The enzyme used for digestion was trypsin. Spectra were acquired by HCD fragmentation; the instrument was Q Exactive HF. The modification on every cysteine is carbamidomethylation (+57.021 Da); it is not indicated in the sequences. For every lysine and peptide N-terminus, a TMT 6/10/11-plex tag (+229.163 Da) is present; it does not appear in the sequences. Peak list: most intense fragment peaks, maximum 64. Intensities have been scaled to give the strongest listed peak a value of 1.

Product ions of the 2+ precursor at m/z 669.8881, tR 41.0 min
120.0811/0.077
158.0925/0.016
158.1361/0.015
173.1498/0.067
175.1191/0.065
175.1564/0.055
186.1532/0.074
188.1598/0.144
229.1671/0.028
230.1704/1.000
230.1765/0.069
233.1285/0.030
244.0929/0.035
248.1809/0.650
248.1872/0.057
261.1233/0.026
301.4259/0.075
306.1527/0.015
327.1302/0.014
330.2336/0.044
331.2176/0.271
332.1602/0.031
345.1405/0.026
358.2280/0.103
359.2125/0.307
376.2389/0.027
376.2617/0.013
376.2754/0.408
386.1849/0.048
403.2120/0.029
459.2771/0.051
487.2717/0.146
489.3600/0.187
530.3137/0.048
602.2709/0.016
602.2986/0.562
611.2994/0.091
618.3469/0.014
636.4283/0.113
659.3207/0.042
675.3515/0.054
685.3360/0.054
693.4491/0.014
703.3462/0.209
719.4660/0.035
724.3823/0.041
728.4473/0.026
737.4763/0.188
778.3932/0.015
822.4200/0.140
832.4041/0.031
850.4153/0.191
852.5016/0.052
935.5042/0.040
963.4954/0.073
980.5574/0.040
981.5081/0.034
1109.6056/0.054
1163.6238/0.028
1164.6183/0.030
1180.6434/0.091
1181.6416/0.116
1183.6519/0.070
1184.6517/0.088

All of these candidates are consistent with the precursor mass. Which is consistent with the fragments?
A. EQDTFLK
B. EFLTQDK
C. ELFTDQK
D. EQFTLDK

Option A. Looking at matched b and y ions, we get 12 for A, 4 for B, 4 for C and 6 for D.

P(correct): 99%
Marked peaks: immonium F (120.0811), whole tag (230.1704), int(QD) (244.0929), int(QDT-H2O) (327.1302), a1 (331.2176), int(QDT) (345.1405), b1 (359.2125), y1 (376.2754), a2 (459.2771), b2 (487.2717), y2 (489.3600), b3 (602.2986), y3 (636.4283), a4 (675.3515), b4-H2O (685.3360), b4 (703.3462), y4-H2O (719.4660), y4 (737.4763), a5 (822.4200), b5-H2O (832.4041), b5 (850.4153), y5 (852.5016), a6 (935.5042), b6 (963.4954), y6 (980.5574)